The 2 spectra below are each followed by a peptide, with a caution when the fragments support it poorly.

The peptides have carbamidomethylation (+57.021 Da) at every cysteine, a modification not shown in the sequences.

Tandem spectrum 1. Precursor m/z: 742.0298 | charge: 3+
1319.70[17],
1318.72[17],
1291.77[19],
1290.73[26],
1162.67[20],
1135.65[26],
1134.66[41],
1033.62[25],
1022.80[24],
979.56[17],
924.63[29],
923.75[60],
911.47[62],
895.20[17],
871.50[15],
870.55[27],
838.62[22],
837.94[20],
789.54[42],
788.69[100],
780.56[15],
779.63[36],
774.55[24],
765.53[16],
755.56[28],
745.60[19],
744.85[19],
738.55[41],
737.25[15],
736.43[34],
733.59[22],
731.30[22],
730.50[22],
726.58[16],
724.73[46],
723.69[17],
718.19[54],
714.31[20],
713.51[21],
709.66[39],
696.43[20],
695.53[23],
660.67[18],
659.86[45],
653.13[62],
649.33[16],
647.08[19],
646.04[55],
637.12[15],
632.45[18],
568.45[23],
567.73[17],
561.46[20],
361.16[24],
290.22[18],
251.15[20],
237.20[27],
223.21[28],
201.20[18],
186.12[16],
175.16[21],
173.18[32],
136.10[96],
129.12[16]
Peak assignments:
Y immonium	136.10
y1	175.16
a2	223.21
b2	251.15
b3-H2O	361.16
y5	561.46
y10++	567.73
b6-NH3	632.45
y12++	646.04
b6	649.33
y13++	695.53
b14-H2O++	726.58
precursor-H2O+++	736.43
y7	755.56
y15-H2O++	779.63
y15++	788.69
y16++	837.94
y8	870.55
y8 isotope	871.50
y17++	895.20
y18++	923.75
y9	1033.62
y10	1134.66
y10 isotope	1135.65
y12	1290.73
y12 isotope	1291.77
Likeliest peptide: YSQGNVS[Formyl]AVGVTYDGHTALTR
Certainty: tentative, 40%
Other possibilities: YSQGNVSAVGVT[Formyl]YDGHTALTR, speculative, 15%
Too few site-determining ions to place the modification firmly.

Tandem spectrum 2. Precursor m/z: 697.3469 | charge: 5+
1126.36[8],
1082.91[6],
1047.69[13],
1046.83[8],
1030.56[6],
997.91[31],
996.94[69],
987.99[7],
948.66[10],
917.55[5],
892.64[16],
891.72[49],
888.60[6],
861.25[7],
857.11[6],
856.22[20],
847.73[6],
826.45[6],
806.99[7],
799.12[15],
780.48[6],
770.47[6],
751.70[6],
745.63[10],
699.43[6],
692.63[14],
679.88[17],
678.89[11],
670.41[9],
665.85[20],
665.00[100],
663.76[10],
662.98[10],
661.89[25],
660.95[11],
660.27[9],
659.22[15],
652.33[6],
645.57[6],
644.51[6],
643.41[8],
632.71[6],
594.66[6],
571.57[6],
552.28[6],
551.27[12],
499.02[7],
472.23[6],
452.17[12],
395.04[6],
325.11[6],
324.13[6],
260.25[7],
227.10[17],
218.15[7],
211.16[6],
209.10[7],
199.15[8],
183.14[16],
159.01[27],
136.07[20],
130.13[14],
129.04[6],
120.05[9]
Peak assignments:
F immonium	120.05
y1-H2O	129.04
b1	130.13
Y immonium	136.07
W immonium	159.01
a2	199.15
b2-H2O	209.10
y2	218.15
b2	227.10
b3	324.13
b4	395.04
b5	452.17
b6	551.27
y6	643.41
y19+++	665.00
y12++ or a7	670.41
y14++	770.47
y7	780.48
y15++	799.12
y16++	856.22
b8	861.25
y17++	891.72
y8	917.55
y19++	996.94
y9	1030.56
y22++	1126.36
Likeliest peptide: [Formyl]-TPPAGVFYQGWSATPIANGSLGHDIHHPRGDAK
Certainty: good, 90%
Other possibilities: none found
Molecular formula: C156H228N46O46

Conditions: Protease used: trypsin. Fragmentation was carried out by HCD, with Orbitrap Fusion as the instrument. Fragment tolerance: 0.5 m/z.